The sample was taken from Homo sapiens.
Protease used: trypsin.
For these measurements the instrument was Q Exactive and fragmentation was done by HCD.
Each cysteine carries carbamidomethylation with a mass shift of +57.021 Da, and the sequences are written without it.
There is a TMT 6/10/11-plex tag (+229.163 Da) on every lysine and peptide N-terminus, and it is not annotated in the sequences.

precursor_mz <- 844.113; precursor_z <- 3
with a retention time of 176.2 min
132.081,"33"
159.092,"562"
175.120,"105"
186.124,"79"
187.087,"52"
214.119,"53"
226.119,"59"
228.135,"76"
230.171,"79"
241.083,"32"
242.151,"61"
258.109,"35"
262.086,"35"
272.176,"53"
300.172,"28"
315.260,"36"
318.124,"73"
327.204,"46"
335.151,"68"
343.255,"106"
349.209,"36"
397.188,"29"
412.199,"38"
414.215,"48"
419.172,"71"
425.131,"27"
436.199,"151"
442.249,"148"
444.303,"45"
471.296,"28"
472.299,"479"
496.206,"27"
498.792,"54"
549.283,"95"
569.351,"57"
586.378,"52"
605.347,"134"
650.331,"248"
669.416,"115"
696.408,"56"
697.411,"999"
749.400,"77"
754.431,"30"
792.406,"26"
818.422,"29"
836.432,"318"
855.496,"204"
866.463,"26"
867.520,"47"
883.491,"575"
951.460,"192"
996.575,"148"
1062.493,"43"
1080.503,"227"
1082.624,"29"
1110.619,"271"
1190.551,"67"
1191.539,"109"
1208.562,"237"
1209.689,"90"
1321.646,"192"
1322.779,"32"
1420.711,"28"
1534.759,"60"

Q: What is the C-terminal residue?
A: Residue: arginine (R).

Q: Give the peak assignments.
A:
  175.120 y1
  335.151 y2
  436.199 y3
  549.283 y4
  650.331 y5
  749.400 y6
  836.432 y7
  951.460 y8
  1080.503 y9
  1208.562 y10
  1321.646 y11
  1420.711 y12
  1534.759 y13
  343.255 b1
  472.299 b2
  569.351 b3
  697.411 b4
  883.491 b5
  996.575 b6
  1110.619 b7
  1209.689 b8
  1322.779 b9
  318.124 y2-NH3
  419.172 y3-NH3
  818.422 y7-H2O
  1062.493 y9-H2O
  1190.551 y10-H2O
  1191.539 y10-NH3
  866.463 b5-NH3
  315.260 a1
  444.303 a2
  669.416 a4
  855.496 a5
  1082.624 a7
  186.124 NV-CO internal
  214.119 NV internal
  226.119 PQ internal
  228.135 IN internal
  242.151 LQ internal
  258.109 QE internal
  262.086 TC internal
  272.176 WI-CO internal
  300.172 WI internal
  327.204 INV internal
  412.199 PQW internal
  414.215 WIN internal
  159.092 immonium W
  230.171 tag ion

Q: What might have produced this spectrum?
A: LEPQWINVLQEDSVTLTCR (very strong, 99%)

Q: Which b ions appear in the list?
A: b1, b2, b3, b4, b5, b6, b7, b8 and b9.